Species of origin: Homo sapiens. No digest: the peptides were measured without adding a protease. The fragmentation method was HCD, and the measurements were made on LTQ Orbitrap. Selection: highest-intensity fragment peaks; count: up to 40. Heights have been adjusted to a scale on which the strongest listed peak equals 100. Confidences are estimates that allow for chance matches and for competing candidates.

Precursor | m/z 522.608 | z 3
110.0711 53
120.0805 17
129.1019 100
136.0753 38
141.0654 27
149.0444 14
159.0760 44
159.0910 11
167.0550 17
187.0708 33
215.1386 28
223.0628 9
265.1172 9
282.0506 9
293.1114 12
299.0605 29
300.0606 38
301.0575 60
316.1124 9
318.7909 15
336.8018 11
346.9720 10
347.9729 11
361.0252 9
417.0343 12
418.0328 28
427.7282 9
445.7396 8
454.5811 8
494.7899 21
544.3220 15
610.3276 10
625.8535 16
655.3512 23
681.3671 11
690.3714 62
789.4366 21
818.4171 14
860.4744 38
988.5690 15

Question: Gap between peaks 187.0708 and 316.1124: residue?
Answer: A difference of 129.0416 is observed; it matches glutamate (E), residue mass 129.0426.

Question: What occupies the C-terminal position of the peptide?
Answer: Cysteine, symbol C.

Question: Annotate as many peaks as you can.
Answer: 690.3714 -> y6+, 789.4366 -> y7+ +V, 860.4744 -> y8+ +A, 988.5690 -> y9+ +K, 494.7899 -> y9++, 544.3220 -> y10++ +V, 625.8535 -> y11++ +Y, 187.0708 -> b2+ +GE, 316.1124 -> b3+ +E, 681.3671 -> y12-H2O++, 159.0760 -> a2+, 136.0753 -> imm(Y)

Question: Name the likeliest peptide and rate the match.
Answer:
1) GEEYVKAVGNLRKC 99%